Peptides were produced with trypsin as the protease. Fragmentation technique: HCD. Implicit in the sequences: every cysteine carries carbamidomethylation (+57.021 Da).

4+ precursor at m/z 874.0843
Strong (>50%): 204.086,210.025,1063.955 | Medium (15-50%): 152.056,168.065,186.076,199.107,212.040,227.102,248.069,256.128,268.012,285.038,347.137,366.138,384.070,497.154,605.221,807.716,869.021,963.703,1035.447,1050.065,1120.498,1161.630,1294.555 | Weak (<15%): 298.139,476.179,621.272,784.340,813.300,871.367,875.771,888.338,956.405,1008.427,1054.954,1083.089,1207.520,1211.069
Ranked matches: not identified